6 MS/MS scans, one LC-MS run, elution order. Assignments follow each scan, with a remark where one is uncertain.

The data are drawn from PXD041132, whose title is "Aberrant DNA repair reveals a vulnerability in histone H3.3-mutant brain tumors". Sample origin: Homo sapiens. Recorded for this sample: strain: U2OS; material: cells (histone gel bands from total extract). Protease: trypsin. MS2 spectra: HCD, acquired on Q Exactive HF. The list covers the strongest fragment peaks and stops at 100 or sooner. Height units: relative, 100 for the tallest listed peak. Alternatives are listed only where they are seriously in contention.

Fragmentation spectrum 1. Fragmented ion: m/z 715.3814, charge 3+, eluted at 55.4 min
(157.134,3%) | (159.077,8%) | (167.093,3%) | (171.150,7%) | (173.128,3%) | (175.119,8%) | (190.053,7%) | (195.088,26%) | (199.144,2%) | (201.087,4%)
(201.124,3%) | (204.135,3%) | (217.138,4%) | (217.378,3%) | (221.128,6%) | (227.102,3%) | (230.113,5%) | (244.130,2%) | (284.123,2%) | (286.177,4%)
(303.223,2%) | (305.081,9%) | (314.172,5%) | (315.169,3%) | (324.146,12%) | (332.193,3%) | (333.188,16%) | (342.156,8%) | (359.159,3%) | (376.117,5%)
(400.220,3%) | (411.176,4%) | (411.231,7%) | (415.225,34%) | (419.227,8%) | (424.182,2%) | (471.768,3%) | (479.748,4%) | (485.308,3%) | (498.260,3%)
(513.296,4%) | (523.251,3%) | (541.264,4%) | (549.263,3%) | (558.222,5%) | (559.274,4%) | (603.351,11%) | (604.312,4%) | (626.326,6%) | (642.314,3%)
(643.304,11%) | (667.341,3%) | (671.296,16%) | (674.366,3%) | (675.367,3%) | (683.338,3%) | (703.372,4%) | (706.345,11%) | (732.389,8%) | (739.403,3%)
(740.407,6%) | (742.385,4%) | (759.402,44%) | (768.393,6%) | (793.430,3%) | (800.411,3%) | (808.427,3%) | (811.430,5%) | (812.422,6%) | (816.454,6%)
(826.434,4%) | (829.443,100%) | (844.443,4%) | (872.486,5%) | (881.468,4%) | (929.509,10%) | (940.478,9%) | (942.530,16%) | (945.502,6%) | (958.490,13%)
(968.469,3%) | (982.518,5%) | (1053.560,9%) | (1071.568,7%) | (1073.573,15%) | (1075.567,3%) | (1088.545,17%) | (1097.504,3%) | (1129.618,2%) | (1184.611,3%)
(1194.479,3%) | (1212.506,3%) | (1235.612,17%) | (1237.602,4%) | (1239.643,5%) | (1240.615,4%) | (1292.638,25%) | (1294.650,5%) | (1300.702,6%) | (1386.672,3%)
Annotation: {"y2": 204.135, "y3": 332.193, "y4": 419.227, "y5": 603.351, "y6": 732.389, "y7": 829.443, "y7²⁺": 415.225, "y8": 942.530, "y8²⁺": 471.768, "y9": 1073.573, "y12": 1300.702, "y14²⁺": 793.430, "b2": 159.077, "b3": 230.113, "b4": 359.159, "b6": 559.274, "b8": 844.443, "b10": 958.490, "b10²⁺": 479.748, "b11": 1071.568, "y3-NH3": 315.169, "y7-H2O": 811.430, "y7-NH3": 812.422, "b6-H2O": 541.264, "b7-H2O": 642.314, "b8-H2O": 826.434, "b10-H2O": 940.478, "b11-H2O": 1053.560, "b12-H2O": 1184.611, "a8": 816.454, "int(TV-CO)": 173.128, "int(AE)": 201.087, "int(TV)": 201.124, "int(PE)": 227.102, "int(TK[+56.0262])": 286.177, "int(EK[+56.0262])": 314.172, "int(K[+56.0262]SQ)": 400.220, "int(PEK[+56.0262]S)": 498.260, "int(PEK[+56.0262]SQG)": 683.338}
First choice: SAAETVTK[+56.0262]GGIMLPEK[+56.0262]SQGK, 0.90
Protein's organism: Homo sapiens

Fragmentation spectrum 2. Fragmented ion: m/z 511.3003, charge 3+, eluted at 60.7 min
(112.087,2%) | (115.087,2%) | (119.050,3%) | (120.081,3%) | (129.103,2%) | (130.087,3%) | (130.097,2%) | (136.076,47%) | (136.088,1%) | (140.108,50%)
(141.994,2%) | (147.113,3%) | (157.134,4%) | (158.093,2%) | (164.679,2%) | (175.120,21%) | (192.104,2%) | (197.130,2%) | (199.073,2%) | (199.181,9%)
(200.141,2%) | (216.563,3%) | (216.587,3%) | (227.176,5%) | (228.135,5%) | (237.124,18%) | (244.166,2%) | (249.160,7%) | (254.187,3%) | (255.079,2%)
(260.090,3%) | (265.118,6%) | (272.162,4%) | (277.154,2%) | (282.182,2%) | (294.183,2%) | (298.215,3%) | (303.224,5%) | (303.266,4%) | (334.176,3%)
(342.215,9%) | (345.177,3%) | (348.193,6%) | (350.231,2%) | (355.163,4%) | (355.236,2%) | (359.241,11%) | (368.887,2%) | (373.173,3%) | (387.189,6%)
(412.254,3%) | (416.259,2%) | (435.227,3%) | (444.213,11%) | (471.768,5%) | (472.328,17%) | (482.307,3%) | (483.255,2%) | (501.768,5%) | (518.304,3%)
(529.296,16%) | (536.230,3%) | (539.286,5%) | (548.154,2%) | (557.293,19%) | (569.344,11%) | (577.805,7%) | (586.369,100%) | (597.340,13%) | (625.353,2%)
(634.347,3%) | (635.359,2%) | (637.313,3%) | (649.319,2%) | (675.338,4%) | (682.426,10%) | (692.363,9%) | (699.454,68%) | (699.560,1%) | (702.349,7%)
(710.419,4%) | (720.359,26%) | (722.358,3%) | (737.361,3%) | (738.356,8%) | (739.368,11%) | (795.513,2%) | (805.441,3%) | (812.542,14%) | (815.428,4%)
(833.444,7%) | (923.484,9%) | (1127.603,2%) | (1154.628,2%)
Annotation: {"y1": 175.120, "y2": 359.241, "y3": 472.328, "y4": 586.369, "y5": 699.454, "y5²⁺": 350.231, "y6": 812.542, "b2": 272.162, "b3": 387.189, "b4": 444.213, "b5": 557.293, "b6": 720.359, "b7": 833.444, "y1-NH3": 158.093, "y2-NH3": 342.215, "y4-NH3": 569.344, "y5-NH3": 682.426, "y6-NH3": 795.513, "b5-H2O": 539.286, "b6-H2O": 702.349, "b7-H2O": 815.428, "a1": 157.134, "a2": 244.166, "a5": 529.296, "a6": 692.363, "int(II-CO)": 199.181, "int(IN-CO)": 200.141, "int(II)": 227.176, "int(IN)": 228.135, "int(IY-CO)": 249.160, "int(SDG)": 260.090, "int(IY)": 277.154, "int(LK[+56.0262])": 298.215, "int(GIY)": 334.176, "int(SDGI)": 373.173, "int(NLK[+56.0262])": 412.254, "Imm-R-NH3": 112.087, "Imm-Y": 136.076}
First choice: K[+56.0262]SDGIYIINLK[+56.0262]R, 0.80 / [+56.0262]-KSDGIYIINLK[+56.0262]R, 0.05

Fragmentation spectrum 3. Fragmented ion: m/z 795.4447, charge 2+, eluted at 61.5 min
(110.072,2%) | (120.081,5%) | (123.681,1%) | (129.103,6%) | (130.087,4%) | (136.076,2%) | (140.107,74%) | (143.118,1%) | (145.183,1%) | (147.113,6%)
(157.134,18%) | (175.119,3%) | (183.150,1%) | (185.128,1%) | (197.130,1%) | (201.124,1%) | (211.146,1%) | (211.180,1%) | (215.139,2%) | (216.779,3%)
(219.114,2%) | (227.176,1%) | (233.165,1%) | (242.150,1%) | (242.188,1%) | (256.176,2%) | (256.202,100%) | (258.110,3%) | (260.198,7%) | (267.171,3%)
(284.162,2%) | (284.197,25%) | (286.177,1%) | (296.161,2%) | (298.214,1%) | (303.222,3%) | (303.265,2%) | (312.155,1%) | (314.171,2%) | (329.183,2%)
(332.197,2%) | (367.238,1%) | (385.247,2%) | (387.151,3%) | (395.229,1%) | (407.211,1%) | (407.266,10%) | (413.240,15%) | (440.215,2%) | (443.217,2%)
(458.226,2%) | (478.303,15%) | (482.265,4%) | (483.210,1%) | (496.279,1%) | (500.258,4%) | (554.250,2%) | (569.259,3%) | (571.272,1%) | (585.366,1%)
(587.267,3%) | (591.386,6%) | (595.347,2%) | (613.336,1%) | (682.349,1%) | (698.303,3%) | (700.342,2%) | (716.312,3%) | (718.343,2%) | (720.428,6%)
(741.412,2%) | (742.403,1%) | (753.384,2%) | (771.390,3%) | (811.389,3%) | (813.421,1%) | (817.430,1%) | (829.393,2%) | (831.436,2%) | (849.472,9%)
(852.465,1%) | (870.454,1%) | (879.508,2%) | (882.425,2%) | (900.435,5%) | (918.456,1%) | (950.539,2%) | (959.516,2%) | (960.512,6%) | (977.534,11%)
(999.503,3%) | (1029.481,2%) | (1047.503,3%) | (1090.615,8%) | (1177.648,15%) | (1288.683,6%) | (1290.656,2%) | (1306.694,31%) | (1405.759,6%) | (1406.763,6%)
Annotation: {"y1": 147.113, "y2": 260.198, "y3": 407.266, "y4": 478.303, "y5": 591.386, "y6": 720.428, "y7": 849.472, "y8": 977.534, "y9": 1090.615, "y10": 1177.648, "y11": 1306.694, "y12": 1405.759, "b2": 284.197, "b3": 413.240, "b6": 741.412, "b7": 870.454, "b8": 999.503, "b8²⁺": 500.258, "y1-H2O": 129.103, "y1-NH3": 130.087, "y2-H2O": 242.188, "y8-H2O": 959.516, "y8-NH3": 960.512, "y11-H2O": 1288.683, "b2-NH3": 267.171, "b3-H2O": 395.229, "b4-H2O": 482.265, "b5-H2O": 595.347, "a1": 157.134, "a2": 256.202, "a3": 385.247, "int(IA)": 185.128, "int(SL)": 201.124, "int(AF)": 219.114, "int(LQ)": 242.150, "int(QE)": 258.110, "int(EIA-H2O)": 296.161, "int(EIA)": 314.171, "int(SLQ)": 329.183, "int(IAF)": 332.197, "int(QEE)": 387.151, "int(EEIA)": 443.217, "int(ESLQ)": 458.226, "Imm-F": 120.081, "y12 iso1": 1406.763}
First choice: K[+56.0262]VESLQEEIAFLK, 0.90
Protein's organism: Homo sapiens

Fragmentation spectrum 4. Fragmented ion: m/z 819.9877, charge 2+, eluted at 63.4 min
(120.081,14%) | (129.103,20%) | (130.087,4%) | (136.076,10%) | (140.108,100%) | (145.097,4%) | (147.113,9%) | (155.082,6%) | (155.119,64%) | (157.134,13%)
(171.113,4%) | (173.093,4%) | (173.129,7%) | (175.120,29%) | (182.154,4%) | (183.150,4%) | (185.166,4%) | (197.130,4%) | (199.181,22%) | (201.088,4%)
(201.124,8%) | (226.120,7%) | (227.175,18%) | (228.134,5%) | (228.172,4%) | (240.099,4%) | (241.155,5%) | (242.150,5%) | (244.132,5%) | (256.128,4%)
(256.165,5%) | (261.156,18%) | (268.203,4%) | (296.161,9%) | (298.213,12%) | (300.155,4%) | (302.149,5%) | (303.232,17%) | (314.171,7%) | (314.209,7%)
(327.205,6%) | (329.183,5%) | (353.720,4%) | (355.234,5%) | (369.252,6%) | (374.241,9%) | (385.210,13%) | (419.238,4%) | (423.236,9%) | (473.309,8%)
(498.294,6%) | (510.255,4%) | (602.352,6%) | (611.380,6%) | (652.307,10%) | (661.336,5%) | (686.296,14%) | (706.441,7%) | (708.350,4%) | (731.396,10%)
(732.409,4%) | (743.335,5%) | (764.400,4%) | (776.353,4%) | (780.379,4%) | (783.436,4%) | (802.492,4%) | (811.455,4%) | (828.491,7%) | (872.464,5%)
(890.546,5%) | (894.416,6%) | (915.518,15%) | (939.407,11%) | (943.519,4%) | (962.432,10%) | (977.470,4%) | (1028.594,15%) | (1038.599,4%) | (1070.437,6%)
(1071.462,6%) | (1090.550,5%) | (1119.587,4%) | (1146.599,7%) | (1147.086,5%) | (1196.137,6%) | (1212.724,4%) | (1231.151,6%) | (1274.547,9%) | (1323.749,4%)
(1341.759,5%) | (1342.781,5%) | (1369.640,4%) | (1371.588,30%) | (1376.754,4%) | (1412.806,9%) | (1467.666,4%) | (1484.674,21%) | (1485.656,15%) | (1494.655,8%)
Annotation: {"y1": 147.113, "y2": 261.156, "y3": 374.241, "y4": 473.309, "y5": 602.352, "y6": 731.396, "y7": 915.518, "y8": 1028.594, "y9": 1212.724, "y10": 1341.759, "y11": 1412.806, "b2": 227.175, "b3": 298.213, "b5": 611.380, "y1-H2O": 129.103, "y1-NH3": 130.087, "y2-NH3": 244.132, "y10-H2O": 1323.749, "a2": 199.181, "int(LAE-H2O)": 296.161, "int(LAE)": 314.171, "int(VIN)": 327.205, "int(AEK[+56.0262])": 385.210, "int(LAEK[+56.0262])": 498.294}
First choice: LLAEK[+56.0262]LK[+56.0262]EEVINK, 0.90
Protein's organism: Homo sapiens

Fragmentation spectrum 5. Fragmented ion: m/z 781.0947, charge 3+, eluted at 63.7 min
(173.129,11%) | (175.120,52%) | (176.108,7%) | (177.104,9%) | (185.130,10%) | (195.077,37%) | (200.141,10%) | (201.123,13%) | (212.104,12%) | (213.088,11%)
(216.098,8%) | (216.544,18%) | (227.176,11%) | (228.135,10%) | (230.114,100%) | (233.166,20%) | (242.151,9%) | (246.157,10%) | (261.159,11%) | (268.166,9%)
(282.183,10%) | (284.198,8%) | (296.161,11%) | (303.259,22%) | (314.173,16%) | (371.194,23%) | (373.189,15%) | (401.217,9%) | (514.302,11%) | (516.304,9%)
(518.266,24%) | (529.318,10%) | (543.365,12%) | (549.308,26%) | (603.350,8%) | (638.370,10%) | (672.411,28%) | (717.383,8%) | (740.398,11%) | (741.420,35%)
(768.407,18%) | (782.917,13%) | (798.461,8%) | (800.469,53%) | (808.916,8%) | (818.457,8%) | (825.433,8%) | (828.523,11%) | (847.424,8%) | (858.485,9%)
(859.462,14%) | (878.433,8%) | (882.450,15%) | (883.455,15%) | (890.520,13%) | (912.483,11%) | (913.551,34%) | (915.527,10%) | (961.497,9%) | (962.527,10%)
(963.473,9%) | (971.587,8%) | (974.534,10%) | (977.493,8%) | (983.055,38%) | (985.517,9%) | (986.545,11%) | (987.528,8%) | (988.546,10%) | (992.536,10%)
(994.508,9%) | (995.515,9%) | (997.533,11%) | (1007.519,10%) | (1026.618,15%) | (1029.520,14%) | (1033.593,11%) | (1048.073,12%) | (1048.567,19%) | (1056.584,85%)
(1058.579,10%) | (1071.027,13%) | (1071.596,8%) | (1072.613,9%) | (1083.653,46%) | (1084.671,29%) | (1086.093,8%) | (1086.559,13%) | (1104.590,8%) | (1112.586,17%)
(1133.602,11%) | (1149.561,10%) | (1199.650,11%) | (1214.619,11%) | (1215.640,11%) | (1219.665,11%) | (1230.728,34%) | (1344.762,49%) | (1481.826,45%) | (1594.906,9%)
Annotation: {"y1": 175.120, "y2": 246.157, "y4": 543.365, "y5": 672.411, "y6": 800.469, "y7": 913.551, "y9": 1083.653, "y10": 1230.728, "y11": 1344.762, "y12": 1481.826, "y12²⁺": 741.420, "y13": 1594.906, "y16²⁺": 983.055, "y17²⁺": 1056.584, "b2": 230.114, "b17²⁺": 1048.567, "y16-NH3²⁺": 974.534, "y17-NH3²⁺": 1048.073, "b2-H2O": 212.104, "b2-NH3": 213.088, "int(LA)": 185.130, "int(LI)": 227.176, "int(IQ)": 242.151, "int(GLI)": 284.198, "int(EK[+56.0262]-H2O)": 296.161, "int(EK[+56.0262])": 314.173, "int(GEK[+56.0262])": 371.194, "int(FGEK[+56.0262])": 518.266}
First choice: TQFGEK[+56.0262]IHNFGLIQEK[+56.0262]LAR, 0.90
Protein's organism: Homo sapiens

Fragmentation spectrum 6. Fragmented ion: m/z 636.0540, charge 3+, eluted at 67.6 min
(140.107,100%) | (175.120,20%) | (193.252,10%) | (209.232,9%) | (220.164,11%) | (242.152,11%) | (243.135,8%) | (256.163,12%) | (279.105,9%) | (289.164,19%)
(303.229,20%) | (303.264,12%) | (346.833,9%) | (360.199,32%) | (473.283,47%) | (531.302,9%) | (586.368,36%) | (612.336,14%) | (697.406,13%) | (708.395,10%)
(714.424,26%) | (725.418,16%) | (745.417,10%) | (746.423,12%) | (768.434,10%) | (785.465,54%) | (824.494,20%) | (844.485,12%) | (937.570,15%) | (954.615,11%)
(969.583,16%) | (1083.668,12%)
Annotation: {"y1": 175.120, "y3": 289.164, "y4": 360.199, "y5": 473.283, "y6": 586.368, "y7": 714.424, "y8": 785.465, "y9": 969.583, "b4²⁺": 242.152, "b5": 612.336, "b6": 725.418, "b7": 824.494, "b8": 937.570, "y7-NH3": 697.406, "y8-NH3": 768.434, "b6-NH3": 708.395, "int(EI)": 243.135}
First choice: LNAK[+56.0262]EIVLK[+56.0262]AQILAGGR, 0.85
Protein's organism: Homo sapiens